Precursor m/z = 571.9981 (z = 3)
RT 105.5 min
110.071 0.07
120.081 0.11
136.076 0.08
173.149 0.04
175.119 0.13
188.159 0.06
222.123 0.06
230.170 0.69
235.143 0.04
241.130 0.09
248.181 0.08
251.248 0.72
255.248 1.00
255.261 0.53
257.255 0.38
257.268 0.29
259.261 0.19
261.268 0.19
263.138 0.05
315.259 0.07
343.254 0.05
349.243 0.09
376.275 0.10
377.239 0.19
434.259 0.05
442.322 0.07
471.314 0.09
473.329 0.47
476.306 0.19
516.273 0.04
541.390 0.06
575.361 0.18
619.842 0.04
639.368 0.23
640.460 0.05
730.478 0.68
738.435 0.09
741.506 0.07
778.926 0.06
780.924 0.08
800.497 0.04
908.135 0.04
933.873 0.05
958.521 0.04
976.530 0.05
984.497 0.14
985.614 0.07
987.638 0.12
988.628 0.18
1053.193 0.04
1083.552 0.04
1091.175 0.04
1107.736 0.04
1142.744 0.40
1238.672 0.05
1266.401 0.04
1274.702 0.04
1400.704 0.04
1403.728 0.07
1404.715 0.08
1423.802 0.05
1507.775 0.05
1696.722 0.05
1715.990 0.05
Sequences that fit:
  [+229.1629]-FVYVMDTRPK[+229.1629] (confidence 99%)
Formula: C74[13C]8H130N16[15N]2O19S
Calculated mass: 1712.9689 Da
Precursor mass error: +2.1 ppm
Intensity explained: 34%
Bonds covered: 7 of 9
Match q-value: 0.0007
Protein: Myotubularin related protein 6 (A0A3Q2DPX0)
Order not fixed by the main ion series: M5-D6, T7-R8
Assigned peaks: 376.275 = y(1) | 473.329 = y(2) | 730.478 = y(4) | 976.530 = y(6) | 1238.672 = y(8) | 619.842 = y(8)^2 | 377.239 = b(1) | 476.306 = b(2) | 639.368 = b(3) | 738.435 = b(4) | 984.497 = b(6) | 958.521 = y(6)-H2O | 349.243 = a(1) | 120.081 = Imm-F | 136.076 = Imm-Y | 230.170 = cleaved tag

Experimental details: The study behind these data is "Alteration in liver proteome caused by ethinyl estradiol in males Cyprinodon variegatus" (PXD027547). Sample organism: Cyprinodon variegatus. The sample: run type: fraction series; material: liver; sex: male; TMT mix: 5 ethinyl estradiol 100 ng/L pools and 5 solvent control (DMSO) pools; time: 7 days exposure. Proteins were proteolysed with trypsin. For these measurements the instrument was LTQ Orbitrap Elite.